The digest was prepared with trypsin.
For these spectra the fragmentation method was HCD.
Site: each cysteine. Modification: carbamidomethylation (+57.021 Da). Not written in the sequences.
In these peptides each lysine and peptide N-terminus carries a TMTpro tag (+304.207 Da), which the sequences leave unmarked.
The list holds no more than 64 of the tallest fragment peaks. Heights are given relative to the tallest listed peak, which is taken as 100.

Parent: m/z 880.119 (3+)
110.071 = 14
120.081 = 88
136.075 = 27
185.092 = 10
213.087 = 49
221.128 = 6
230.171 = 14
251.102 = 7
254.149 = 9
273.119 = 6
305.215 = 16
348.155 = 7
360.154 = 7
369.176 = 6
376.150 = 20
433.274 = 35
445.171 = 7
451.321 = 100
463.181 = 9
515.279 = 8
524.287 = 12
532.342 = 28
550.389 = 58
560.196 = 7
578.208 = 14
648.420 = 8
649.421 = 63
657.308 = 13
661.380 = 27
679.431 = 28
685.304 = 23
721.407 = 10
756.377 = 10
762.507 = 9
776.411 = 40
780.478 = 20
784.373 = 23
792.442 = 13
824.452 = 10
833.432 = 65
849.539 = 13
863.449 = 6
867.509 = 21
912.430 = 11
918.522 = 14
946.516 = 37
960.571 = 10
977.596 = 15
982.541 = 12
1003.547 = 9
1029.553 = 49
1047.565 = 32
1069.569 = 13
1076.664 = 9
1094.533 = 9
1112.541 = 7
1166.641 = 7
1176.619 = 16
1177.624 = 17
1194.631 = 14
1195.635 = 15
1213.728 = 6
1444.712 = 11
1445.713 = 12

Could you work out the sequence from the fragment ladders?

The precursor ion at m/z 880.119 carries charge 3+, so its neutral mass is 2637.335 Da.

The y ions, taken from the C-terminus, build up from water plus a proton (19.018):
y1 451.321: +432.303 = K(+304.21)
y2 550.389: +99.068 = V
y3 679.431: +129.042 = E
y4 780.478: +101.047 = T
y5 867.509: +87.031 = S
y6 982.541: +115.032 = D
y7 1069.569: +87.028 = S
y? 1444.712: +375.143 = an unresolved gap
Interval from the last y ion to the full peptide (MH+): 1193.63 = an unresolved gap

From the N-terminus, the b series, with one proton (1.007) as its origin:
b1 433.274: +432.267 = Q with the terminal +304.21
b2 532.342: +99.068 = V
b3 661.380: +129.038 = E
b4 776.411: +115.031 = D
b5 833.432: +57.021 = G
b6 946.516: +113.084 = L/I
b7 1047.565: +101.049 = T
b8 1194.631: +147.066 = F

From these steps alone: QVEDGLTF[gap 375.143]SDSTEVK. Mass does not tell L from I, so L stands for either.

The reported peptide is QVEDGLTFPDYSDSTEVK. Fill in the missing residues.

PDY weighs 375.143, for the gap of 375.143.
Whole peptide: calculated 2637.331 Da, measured 2637.335.

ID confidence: very strong
Assigned peaks: 451.32 = y1; 550.39 = y2; 679.43 = y3; 780.48 = y4; 867.51 = y5; 982.54 = y6; 1069.57 = y7; 1444.71 = y10; 433.27 = b1; 532.34 = b2; 661.38 = b3; 776.41 = b4; 833.43 = b5; 946.52 = b6; 1047.57 = b7; 1194.63 = b8; 1094.53 = y17-H2O²⁺; 1029.55 = b7-H2O; 1176.62 = b8-H2O; 918.52 = a6; 1166.64 = a8; 185.09 = internal-PD-CO; 213.09 = internal-PD; 251.10 = internal-YS; 360.15 = internal-FPD; 376.15 = internal-PDY; 463.18 = internal-PDYS; 578.21 = internal-PDYSD; 120.08 = Imm-F; 136.08 = Imm-Y; 305.22 = whole tag; 1177.62 = b8-H2O+i; 1195.64 = b8+i; 1445.71 = y10+i